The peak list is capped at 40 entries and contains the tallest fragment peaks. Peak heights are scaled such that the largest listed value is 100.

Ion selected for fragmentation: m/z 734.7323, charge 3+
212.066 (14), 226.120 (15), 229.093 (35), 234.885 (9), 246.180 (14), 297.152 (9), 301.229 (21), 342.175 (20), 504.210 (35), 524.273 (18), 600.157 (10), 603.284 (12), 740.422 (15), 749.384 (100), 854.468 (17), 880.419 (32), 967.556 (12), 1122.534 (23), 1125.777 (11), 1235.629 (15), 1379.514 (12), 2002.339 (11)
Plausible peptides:
- NNIVSLVNLLELMPQYDVK - 99%
Molecular formula: C99H164N24O30S | Theoretical neutral mass: 2201.1766 Da | Precursor mass error: -0.7 ppm | Matched intensity: 76% | Bonds covered: 10 of 18 | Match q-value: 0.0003 | Protein: UDP-glucose 4-epimerase (galE, D8DXV1) | Organism: Segatella baroniae | Precursor neutral mass: 2201.175 Da | Residues whose order the peaks leave open: V4-V7, E11-L12, P14-Q15, Y16-D17, V18-K19
Peak identities: 212.07 -> b2-NH3, 229.09 -> b2, 246.18 -> y2, 342.18 -> b3, 504.21 -> int(PQYD), 524.27 -> y4, 740.42 -> b7, 749.38 -> y6, 854.47 -> b8, 880.42 -> y7, 967.56 -> b9, 1122.53 -> y9, 1235.63 -> y10

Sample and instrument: The biological source of the sample is Segatella baroniae B14. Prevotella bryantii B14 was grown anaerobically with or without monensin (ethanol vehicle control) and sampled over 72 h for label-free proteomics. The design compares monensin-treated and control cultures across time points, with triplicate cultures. The sample: strain: B14; material: cells; medium: M2-B. The proteins had been digested by trypsin. Data were collected with HCD fragmentation on Q Exactive HF.